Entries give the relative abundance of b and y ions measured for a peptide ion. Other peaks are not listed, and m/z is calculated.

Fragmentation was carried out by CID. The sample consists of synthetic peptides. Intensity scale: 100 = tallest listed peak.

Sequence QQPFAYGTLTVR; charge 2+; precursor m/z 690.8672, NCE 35
> 1252.67:1 [y11]
> 1206.62:1 [b11]
> 1124.61:67 [y10]
> 1107.55:1 [b10]
> 1027.56:2 [y9]
> 1006.50:1 [b9]
> 893.42:1 [b8]
> 880.49:20 [y8]
> 809.45:50 [y7]
> 792.37:1 [b7]
> 735.35:3 [b6]
> 646.39:71 [y6]
> 626.84:2 [y11²⁺]
> 589.37:6 [y5]
> 572.28:3 [b5]
> 562.81:100 [y10²⁺]
> 514.28:1 [y9²⁺]
> 501.25:1 [b4]
> 488.32:8 [y4]
> 375.24:14 [y3]
> 354.18:1 [b3]
> 323.70:1 [y6²⁺]
> 274.19:3 [y2]
> 257.12:12 [b2]

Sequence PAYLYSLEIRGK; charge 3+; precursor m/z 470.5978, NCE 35
> 1078.63:1 [y9]
> 1050.55:1 [b9]
> 965.54:3 [y8]
> 937.47:1 [b8]
> 808.42:1 [b7]
> 802.48:6 [y7]
> 715.45:6 [y6]
> 695.34:10 [b6]
> 656.87:73 [y11²⁺]
> 632.34:1 [b11²⁺]
> 621.35:100 [y10²⁺]
> 608.31:7 [b5]
> 603.83:10 [b10²⁺]
> 602.36:26 [y5]
> 539.82:19 [y9²⁺]
> 483.27:15 [y8²⁺]
> 473.32:1 [y4]
> 445.24:7 [b4]
> 401.74:9 [y7²⁺]
> 360.24:4 [y3]
> 358.23:10 [y6²⁺]
> 332.16:7 [b3]
> 301.68:2 [y5²⁺]
> 237.16:5 [y4²⁺]
> 204.13:1 [y2]
> 180.62:1 [y3²⁺]
> 169.10:9 [b2]
> 147.11:1 [y1]

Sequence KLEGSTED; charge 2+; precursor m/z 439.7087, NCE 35
> 750.32:1 [y7]
> 745.37:100 [b7]
> 637.23:13 [y6]
> 616.33:15 [b6]
> 515.28:44 [b5]
> 508.19:24 [y5]
> 451.17:2 [y4]
> 428.25:10 [b4]
> 373.19:23 [b7²⁺]
> 371.23:30 [b3]
> 364.14:38 [y3]
> 308.67:1 [b6²⁺]
> 263.09:6 [y2]
> 258.14:1 [b5²⁺]
> 242.19:6 [b2]
> 214.63:1 [b4²⁺]
> 134.04:18 [y1]